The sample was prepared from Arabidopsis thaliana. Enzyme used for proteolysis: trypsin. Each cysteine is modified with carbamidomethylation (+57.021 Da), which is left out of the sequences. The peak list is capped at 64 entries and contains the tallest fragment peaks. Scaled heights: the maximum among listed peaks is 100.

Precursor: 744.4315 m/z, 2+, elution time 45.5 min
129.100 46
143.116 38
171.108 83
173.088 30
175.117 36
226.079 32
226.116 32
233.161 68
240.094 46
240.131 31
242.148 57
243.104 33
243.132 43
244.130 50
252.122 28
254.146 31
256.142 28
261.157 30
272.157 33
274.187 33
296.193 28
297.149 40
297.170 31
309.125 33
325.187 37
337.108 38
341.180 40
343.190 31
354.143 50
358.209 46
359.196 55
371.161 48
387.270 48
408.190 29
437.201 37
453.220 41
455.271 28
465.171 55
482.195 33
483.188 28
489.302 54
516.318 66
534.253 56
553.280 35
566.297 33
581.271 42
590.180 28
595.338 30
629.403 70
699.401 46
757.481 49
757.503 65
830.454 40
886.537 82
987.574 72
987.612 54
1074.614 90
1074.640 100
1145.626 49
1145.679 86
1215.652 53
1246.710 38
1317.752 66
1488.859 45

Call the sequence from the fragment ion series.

Precursor record: m/z 744.4315 | charge 2+ | neutral mass 1486.848 Da.

y-ion ladder, read starting at the C-terminus, from H2O plus a proton (19.018):
y1 175.117: +156.099 = R
y2 274.187: +99.070 = V
y3 387.270: +113.083 = L/I
y4 516.318: +129.048 = E
y5 629.403: +113.085 = L/I
y6 757.503: +128.100 = K
y7 886.537: +129.034 = E
y8 987.574: +101.037 = T
y9 1074.614: +87.040 = S
y11 1246.710: +172.096 = possibly A + T
y12 1317.752: +71.042 = A
Last y ion to whole peptide (MH+): 170.10 = possibly A + V, or G + L/I

These singly charged ions give only part of the sequence: <gap 170.10>A<gap 172.096>STEKLELVR. I and L are not distinguished.

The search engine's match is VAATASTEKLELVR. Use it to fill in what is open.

- VA: calculated 170.106, observed 170.10
- TA: calculated 172.085, observed 172.096
Whole peptide: calculated 1486.836 Da, measured 1486.848.

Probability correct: 99%
What each peak is:
1074.614	y9
886.537	y7
987.574	y8
629.403	y5
1317.752	y12
516.318	y4
757.503	y6
242.148	b3
244.130	internal AAT
387.270	y3
1246.710	y11
143.116	a2
325.187	b4-H2O
175.117	y1
274.187	y2